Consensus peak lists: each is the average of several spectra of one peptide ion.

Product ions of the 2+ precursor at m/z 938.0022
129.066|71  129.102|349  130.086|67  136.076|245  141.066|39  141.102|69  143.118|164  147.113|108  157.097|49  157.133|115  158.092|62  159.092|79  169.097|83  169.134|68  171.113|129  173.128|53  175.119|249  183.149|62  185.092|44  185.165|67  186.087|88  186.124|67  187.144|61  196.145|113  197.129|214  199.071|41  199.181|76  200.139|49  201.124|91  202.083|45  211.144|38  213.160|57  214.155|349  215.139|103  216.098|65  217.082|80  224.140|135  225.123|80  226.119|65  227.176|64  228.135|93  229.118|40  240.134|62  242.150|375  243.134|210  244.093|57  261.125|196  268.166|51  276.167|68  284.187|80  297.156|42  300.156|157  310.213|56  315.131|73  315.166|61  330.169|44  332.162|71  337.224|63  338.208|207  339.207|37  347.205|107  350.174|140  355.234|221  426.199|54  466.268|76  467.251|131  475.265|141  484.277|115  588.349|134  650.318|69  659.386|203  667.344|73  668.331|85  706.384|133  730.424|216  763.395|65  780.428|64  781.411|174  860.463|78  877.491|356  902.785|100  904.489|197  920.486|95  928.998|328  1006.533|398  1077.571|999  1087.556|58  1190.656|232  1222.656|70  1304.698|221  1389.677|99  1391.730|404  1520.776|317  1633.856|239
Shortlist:
1. QLLESNIAEFAALQATR (confidence 99%)
Modified residues: none
Bond coverage: 15 of 16
From protein: Uxu operon transcriptional regulator (uxuR, P39161)
Organism: Escherichia coli
Stretches of unproven order: Q1-L2
Peaks accounted for: y10 (1077.57), y13 (1391.73), y9 (1006.53), b2 (242.15), y8 (877.49), a2 (214.16), parent-H2O^2+ (929.00), y14 (1520.78), y1 (175.12), y15 (1633.86), y11 (1190.66), b3 (355.23), y12 (1304.70), y7 (730.42), LE internal (243.13), b3-NH3 (338.21), y6 (659.39), b7-NH3 (781.41), y4 (475.27), b2-H2O (224.14), y5 (588.35), b4-NH3 (467.25), b4 (484.28), y3 (347.21), LE-CO internal (215.14), NI internal (228.14), b6-NH3 (668.33), b2-NH3 (225.12), ES internal (217.08), y8-NH3 (860.46), LL-CO internal (199.18), b4-H2O (466.27), b6-H2O (667.34), y2 (276.17), LL internal (227.18), b7-H2O (780.43), b3-H2O (337.22), y1-NH3 (158.09), SNI internal (315.17), NI-CO internal (200.14), SN internal (202.08), LES internal (330.17), SNI-H2O internal (297.16), ES-H2O internal (199.07), b3-NH3 iso1 (339.21)

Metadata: Species sampled: Escherichia coli. The experiment used HCD for fragmentation.